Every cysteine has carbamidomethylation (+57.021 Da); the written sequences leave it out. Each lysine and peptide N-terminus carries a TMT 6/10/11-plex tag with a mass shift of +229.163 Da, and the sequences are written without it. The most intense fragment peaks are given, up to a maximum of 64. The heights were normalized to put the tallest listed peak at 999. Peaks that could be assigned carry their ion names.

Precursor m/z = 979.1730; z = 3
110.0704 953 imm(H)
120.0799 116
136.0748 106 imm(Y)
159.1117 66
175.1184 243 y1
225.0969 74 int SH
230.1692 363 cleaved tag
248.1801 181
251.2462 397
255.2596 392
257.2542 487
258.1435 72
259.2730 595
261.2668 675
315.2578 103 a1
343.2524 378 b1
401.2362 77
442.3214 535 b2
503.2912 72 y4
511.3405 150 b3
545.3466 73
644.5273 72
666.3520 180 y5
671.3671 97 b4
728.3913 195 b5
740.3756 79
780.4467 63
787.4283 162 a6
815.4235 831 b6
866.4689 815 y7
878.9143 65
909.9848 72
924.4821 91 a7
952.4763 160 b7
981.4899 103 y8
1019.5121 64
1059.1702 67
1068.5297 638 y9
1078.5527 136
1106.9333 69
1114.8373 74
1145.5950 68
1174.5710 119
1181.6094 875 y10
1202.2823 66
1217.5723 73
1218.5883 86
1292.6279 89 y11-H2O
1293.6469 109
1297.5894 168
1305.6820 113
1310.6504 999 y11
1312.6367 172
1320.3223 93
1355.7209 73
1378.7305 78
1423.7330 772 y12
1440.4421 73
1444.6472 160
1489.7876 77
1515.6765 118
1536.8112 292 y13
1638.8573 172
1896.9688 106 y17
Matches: {"LVS(-18.01)CGSHSGTTTLLELSDSLYSLQR": "probable, 90%"}
Precursor error: +0.4 ppm
Share of listed intensity explained: 62%
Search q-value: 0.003
Observed mass: 2934.497 Da
Residues the ladder does not order: G9-T12, S19-L20, S22-Q24

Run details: The sample is from Mytilus galloprovincialis. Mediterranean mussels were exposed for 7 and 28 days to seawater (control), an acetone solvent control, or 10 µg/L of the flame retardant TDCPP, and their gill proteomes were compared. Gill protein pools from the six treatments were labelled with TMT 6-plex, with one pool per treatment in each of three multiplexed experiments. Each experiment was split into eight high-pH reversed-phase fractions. Sample details: run type: fraction series; material: gills; mixed conditions: control, solvent control (acetone) and TDCPP 10 µg/L at 7 and 28 days; extract: high pH reversed-phase peptide fraction; fraction: fraction 8. Digestion of the proteins employed trypsin. Spectra were acquired on LTQ Orbitrap Elite.